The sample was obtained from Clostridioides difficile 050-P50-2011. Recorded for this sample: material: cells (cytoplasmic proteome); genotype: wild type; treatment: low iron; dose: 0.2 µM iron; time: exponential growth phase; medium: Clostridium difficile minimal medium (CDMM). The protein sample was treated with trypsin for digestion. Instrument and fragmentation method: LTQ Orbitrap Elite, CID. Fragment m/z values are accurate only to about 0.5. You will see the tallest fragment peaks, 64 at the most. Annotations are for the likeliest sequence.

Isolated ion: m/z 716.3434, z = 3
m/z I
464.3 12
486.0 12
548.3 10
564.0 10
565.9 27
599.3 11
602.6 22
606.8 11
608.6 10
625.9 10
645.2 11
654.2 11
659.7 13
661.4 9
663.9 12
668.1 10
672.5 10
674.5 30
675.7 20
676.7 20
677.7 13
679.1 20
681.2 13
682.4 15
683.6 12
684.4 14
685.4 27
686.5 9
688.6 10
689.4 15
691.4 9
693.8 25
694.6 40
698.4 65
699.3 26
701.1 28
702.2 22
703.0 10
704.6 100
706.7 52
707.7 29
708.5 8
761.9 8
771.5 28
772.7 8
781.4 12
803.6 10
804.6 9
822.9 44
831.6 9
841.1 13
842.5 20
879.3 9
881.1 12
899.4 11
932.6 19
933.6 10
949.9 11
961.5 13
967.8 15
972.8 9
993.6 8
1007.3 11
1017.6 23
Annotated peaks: 464.3 (y4), 674.5 (y6 +PL), 803.6 (y7 +E), 932.6 (y8 +E), 565.9 (y10++ +PT), 831.6 (y15++), 1017.6 (b10), 608.6 (b12++ +PT), 842.5 (b16++), 684.4 (b7-H2O), 933.6 (y8 iso1)
Call: VGDTITDSNNPTEEPLPGYK [90%]
Share of listed intensity explained: 16% | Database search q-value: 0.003 | Protein match: Elongation factor 4 (lepA, Q182F4) | Residues: 274-293 | Taxon: Clostridioides difficile | Residues whose order the peaks leave open: V1-I5, T6-N10, P11-T12, P15-L16, P17-K20